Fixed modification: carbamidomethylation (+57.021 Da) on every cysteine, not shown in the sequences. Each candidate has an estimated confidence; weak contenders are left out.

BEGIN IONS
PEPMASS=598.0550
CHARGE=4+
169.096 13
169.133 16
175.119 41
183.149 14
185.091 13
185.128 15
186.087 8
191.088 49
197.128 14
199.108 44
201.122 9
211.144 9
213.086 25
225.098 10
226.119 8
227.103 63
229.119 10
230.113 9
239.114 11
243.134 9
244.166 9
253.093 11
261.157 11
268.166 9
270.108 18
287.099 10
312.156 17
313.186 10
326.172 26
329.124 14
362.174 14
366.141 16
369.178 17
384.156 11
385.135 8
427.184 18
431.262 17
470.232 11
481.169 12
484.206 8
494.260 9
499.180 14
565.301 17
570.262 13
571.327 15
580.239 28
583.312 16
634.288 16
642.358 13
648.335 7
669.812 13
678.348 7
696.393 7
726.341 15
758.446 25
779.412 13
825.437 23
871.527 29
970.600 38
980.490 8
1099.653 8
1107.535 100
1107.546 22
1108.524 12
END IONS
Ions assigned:
ion	m/z
y_1 +R	175.119
y_5	571.327
y_6 +A	642.358
y_7 +H	779.412
y_10 +PAC	1107.535
y_11^2 +C	634.288
y_12^2 +A	669.812
y_13^2 +L	726.341
b_2 +PV	197.128
b_3 +D	312.156
b_5 +AS	470.232
b_6 +L	583.312
b_7 +I	696.393
b_8 +E	825.437
b_6-H2O	565.301
a_2	169.133
Peptide call: PVDASLIEILACPACHAPLADR
Certainty: very strong, 99%
Formula: C103H169N29O32S2 | Calculated monoisotopic mass: 2388.1930 Da | Mass error: -0.9 ppm | Backbone bonds with an ion: 14 of 21 | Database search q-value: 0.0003 | Source protein: UPF0434 protein SRIMR7_25095 (SRIMR7_25095, A0ABY3Z6Q6) | Residues: 2-23 | Protein's organism: Streptomyces rimosus | Neutral mass: 2388.191 Da

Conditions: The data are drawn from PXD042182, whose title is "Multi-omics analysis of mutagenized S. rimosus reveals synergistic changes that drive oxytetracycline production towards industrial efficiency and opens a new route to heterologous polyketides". The specimen is from Streptomyces rimosus subsp. rimosus. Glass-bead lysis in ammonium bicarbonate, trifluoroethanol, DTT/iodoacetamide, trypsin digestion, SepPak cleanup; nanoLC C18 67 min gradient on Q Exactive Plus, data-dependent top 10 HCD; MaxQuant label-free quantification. Conditions of this sample: material: cells. The enzyme used for digestion was trypsin. Fragment peaks have been charge-reduced to 1+ wherever their charge could be determined.